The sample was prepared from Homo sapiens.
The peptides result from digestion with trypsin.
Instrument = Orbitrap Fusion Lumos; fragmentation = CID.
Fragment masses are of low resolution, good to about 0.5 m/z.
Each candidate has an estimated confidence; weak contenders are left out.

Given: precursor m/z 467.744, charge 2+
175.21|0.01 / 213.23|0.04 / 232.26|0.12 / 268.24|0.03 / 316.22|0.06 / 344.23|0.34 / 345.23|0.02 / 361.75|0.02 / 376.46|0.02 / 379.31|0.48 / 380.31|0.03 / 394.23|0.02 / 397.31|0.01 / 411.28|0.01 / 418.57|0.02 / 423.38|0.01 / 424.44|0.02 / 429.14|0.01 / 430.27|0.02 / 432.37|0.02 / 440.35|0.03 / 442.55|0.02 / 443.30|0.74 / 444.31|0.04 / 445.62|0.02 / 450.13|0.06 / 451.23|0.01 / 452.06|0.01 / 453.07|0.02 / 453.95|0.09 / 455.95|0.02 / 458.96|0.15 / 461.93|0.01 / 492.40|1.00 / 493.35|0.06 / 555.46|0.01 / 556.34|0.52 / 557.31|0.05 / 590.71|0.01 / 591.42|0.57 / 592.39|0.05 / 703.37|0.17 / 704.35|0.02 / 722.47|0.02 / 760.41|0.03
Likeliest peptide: [Acetyl]-P[Oxidation]GMVLFGR 85%; or [Acetyl]-PGM[Oxidation]VLFGR 10%
Modifications: acetylation on the N-terminus and oxidation on P1; Chemical formula: C42H67N11O11S; Monoisotopic mass: 933.4742 Da; Share of listed intensity explained: 90%; Bonds covered: 6 of 7; From protein: Diacylglycerol lipase-beta (DAGLB, Q8NCG7); Protein positions: 2-9; Organism: Homo sapiens; Residues whose order the peaks leave open: P1-G2
Peak annotations for the first candidate: 213.23 [b2]; 232.26 [y2]; 316.22 [a3]; 344.23 [b3]; 361.75 [y6²⁺]; 379.31 [y3]; 380.31 [y3 M+1]; 443.30 [b4]; 444.31 [b4 M+1]; 458.96 [p-H2O²⁺]; 492.40 [y4]; 493.35 [y4 M+1]; 556.34 [b5]; 557.31 [b5 M+1]; 591.42 [y5]; 592.39 [y5 M+1]; 703.37 [b6]; 704.35 [b6 M+1]; 722.47 [y6]; 760.41 [b7]